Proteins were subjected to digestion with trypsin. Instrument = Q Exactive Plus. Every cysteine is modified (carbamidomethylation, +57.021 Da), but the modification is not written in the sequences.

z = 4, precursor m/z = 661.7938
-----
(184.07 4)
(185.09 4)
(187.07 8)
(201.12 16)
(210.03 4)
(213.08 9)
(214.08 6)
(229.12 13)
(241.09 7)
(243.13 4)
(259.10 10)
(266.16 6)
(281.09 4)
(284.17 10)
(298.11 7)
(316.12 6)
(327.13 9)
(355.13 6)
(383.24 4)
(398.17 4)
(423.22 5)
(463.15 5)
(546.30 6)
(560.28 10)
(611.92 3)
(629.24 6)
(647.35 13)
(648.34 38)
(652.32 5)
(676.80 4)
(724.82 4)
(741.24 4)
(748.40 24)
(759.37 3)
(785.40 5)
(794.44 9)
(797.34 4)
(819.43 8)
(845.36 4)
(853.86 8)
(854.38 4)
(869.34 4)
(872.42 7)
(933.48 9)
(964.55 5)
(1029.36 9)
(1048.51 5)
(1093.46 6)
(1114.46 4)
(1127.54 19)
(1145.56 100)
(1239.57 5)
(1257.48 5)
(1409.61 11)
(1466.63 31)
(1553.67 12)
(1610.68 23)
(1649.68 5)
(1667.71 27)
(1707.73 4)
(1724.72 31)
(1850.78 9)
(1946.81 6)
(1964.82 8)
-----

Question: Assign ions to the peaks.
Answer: 284.17 y2+, 383.24 y3+, 546.30 y4+, 647.35 y5+, 748.40 y6+, 819.43 y7+, 933.48 y8+, 1048.51 y9+, 1145.56 y10+, 187.07 b2+, 463.15 b4+, 741.24 b6+, 869.34 b7+, 1029.36 b8+, 1257.48 b10+, 629.24 b10++, 266.16 y2-H2O+, 1127.54 y10-H2O+, 327.13 int PDN, 398.17 int PDNA

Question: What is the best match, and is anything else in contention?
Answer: ADEM(+15.99)YDKCIDLEPDNATTYVHK
Est. probability: 0.99

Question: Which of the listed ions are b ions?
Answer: b2, b4, b6, b7, b8 and b10.

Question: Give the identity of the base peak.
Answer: The ion at m/z 1145.56 is y10+, corresponding to the last 10 residues (PDNATTYVHK), charge 1+.